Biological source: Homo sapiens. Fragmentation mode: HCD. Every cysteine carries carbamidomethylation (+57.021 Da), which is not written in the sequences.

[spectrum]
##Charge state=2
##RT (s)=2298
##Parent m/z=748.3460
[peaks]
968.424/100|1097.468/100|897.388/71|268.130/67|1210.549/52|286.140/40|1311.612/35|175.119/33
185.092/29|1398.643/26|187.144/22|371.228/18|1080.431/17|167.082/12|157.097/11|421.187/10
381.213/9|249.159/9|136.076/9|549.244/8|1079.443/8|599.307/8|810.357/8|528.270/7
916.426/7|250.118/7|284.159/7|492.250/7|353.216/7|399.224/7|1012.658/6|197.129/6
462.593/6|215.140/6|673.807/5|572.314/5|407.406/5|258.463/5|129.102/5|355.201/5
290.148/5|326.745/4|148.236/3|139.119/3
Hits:
* PSTIEASNFQMDR: 0.99
PTMs: none | Organism: Homo sapiens | Residues whose order the peaks leave open: N8-F9
Ions assigned: a_2 157.097 | b_2-H2O 167.082 | y_1 175.119 | b_2 185.092 | TI-CO internal 187.144 | TI-H2O internal 197.129 | TI internal 215.140 | b_3-H2O 268.130 | b_3 286.140 | y_2 290.148 | a_4 371.228 | b_4-H2O 381.213 | b_4 399.224 | y_3 421.187 | b_5 528.270 | y_4 549.244 | b_6 599.307 | y_6 810.357 | y_7 897.388 | y_8 968.424 | y_9-H2O 1079.443 | y_9-NH3 1080.431 | y_9 1097.468 | y_10 1210.549 | y_11 1311.612 | y_12 1398.643